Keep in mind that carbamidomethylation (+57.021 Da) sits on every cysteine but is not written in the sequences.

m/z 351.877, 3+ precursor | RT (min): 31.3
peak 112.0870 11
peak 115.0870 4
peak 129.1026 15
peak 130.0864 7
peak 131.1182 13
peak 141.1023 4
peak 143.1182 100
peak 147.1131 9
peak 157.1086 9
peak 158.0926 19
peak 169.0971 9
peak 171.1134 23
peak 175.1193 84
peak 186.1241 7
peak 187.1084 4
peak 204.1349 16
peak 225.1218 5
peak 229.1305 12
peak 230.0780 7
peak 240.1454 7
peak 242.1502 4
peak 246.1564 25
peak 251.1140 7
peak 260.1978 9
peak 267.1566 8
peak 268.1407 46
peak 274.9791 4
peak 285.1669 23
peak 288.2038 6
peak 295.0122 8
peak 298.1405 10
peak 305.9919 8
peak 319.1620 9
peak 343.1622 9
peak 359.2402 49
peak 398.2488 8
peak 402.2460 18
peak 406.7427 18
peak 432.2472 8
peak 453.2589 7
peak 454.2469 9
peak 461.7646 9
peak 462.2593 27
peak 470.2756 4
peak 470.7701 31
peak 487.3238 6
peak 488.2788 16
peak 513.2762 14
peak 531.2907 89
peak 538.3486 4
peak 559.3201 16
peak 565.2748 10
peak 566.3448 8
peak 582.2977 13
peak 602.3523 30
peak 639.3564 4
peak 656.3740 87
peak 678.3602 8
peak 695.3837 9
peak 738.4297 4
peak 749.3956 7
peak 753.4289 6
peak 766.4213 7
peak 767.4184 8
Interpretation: LQRPAELAR
Estimated probability: 0.99
Mods: none | Calculated mass: 1052.6091 Da | Share of listed intensity explained: 48% | Protein's organism: Homo sapiens | Stretches of unproven order: none
Labelled peaks:
m/z 175.1193: y1
m/z 246.1564: y2
m/z 359.2402: y3
m/z 488.2788: y4
m/z 559.3201: y5
m/z 656.3740: y6
m/z 406.7427: y7^2
m/z 470.7701: y8^2
m/z 242.1502: b2
m/z 398.2488: b3
m/z 566.3448: b5
m/z 695.3837: b6
m/z 157.1086: y1-H2O
m/z 158.0926: y1-NH3
m/z 229.1305: y2-NH3
m/z 470.2756: y4-H2O
m/z 461.7646: y8-H2O^2
m/z 462.2593: y8-NH3^2
m/z 225.1218: b2-NH3
m/z 678.3602: b6-NH3
m/z 538.3486: a5
m/z 141.1023: PA-CO internal
m/z 169.0971: PA internal
m/z 285.1669: QR internal
m/z 298.1405: PAE internal
m/z 453.2589: QRPA internal
m/z 112.0870: immonium R-NH3

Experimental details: The analysed material came from Homo sapiens. Method used for fragmentation: HCD.